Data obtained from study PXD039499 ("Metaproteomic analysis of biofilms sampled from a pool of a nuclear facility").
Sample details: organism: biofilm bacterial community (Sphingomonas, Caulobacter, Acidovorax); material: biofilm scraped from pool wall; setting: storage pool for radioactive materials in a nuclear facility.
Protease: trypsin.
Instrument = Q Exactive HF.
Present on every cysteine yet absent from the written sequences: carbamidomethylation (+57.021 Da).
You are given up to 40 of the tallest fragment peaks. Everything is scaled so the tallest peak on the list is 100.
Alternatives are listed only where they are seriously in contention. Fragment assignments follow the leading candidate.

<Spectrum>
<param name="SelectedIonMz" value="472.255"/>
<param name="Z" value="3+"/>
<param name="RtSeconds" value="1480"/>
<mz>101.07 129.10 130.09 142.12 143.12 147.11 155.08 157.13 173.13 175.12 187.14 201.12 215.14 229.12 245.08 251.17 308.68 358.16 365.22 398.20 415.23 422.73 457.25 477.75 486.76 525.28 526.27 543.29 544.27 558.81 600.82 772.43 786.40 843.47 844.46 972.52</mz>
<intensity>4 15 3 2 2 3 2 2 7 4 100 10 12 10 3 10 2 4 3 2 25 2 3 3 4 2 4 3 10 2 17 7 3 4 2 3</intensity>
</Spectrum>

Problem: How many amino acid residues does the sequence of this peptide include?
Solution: Length: 13 residues.

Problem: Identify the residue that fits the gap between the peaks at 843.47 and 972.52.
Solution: The peaks are 129.05 apart, matching glutamate (E) with residue mass 129.04.

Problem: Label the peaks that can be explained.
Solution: y1 at 147.11; y4 at 415.23; y5 at 543.29; y7 at 772.43; y8 at 843.47; y9 at 972.52; y9^2 at 486.76; y10^2 at 544.27; y11^2 at 600.82; b2 at 215.14; y1-H2O at 129.10; y1-NH3 at 130.09; y4-NH3 at 398.20; y5-NH3 at 526.27; y9-H2O^2 at 477.75; a2 at 187.14; internal PG at 155.08; internal LD-CO at 201.12; internal LD at 229.12; internal DE at 245.08; internal LDE at 358.16; Q immonium at 101.07

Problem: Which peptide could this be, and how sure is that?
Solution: TILDEATKQPGNK
Certainty: 0.99

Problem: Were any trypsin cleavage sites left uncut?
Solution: Missed cleavages: 1; C-terminal to K8.

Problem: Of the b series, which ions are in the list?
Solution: b2.